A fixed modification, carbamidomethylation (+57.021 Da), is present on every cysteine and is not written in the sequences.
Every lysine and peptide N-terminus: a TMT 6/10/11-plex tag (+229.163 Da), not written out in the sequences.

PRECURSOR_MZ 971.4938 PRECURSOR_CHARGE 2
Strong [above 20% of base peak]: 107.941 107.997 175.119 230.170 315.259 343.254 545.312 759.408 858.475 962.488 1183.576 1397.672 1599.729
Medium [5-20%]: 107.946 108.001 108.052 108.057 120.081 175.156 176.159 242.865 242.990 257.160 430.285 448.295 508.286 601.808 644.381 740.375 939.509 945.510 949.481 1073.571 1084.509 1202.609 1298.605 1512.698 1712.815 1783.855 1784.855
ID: ISDVDVSQEMTSFVR, probability 99%
PTMs: only the fixed ones
Elemental formula: C80[13C]4H137N20[15N]O29S
Precursor mass error: +0.7 ppm
Explained intensity: 79%
Precursor neutral mass: 1940.973 Da
Explained peaks:
  120.081 Imm-F
  175.119 y1
  230.170 whole tag
  257.160 y2-NH3
  315.259 a1
  343.254 b1
  430.285 b2
  508.286 y4
  545.312 b3
  644.381 b4
  740.375 y6
  759.408 b5
  858.475 b6
  945.510 b7
  962.488 prec-H2O++
  1073.571 b8
  1084.509 y9
  1183.576 y10
  1202.609 b9
  1298.605 y11
  1397.672 y12
  1512.698 y13
  1599.729 y14

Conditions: Organism: Oceanidesulfovibrio marinus. Recorded for this sample: run type: fraction series; strain: CS1; material: cells. Digest: trypsin. Instrument used: Q Exactive Plus. Fragmentation used: HCD.